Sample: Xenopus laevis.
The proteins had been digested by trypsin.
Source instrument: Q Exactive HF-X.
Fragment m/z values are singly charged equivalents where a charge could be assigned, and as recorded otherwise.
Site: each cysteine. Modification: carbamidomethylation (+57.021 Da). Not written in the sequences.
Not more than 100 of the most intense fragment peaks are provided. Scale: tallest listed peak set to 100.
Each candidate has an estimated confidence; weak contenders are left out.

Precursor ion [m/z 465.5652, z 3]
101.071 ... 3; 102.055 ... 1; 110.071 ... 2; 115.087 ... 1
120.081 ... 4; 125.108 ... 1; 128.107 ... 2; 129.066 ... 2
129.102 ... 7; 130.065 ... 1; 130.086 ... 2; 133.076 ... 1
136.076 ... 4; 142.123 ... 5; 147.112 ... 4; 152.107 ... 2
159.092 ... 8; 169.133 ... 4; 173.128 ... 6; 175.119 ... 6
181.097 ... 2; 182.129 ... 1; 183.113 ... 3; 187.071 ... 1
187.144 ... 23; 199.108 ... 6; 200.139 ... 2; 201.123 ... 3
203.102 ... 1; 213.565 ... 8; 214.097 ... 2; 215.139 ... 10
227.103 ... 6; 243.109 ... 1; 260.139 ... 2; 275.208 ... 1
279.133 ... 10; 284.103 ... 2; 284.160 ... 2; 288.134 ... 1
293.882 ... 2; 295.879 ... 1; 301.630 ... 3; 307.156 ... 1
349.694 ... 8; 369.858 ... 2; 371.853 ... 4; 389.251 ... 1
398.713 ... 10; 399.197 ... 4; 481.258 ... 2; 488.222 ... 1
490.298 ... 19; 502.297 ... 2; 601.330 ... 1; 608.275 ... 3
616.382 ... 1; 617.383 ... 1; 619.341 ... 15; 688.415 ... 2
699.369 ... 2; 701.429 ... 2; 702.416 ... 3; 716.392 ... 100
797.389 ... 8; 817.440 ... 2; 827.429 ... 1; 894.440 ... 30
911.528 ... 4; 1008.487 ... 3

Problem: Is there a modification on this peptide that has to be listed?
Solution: No modification to report.

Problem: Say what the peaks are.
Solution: 110.07 (imm(H)); 159.09 (imm(W)); 173.13 (a2); 175.12 (y1); 183.11 (b2-H2O); 201.12 (b2); 307.16 (y5²⁺); 399.20 (y7²⁺); 797.39 (y7); 894.44 (y8); 1008.49 (y9)

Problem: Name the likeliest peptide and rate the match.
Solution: VTWNPPSHSVDR (confident)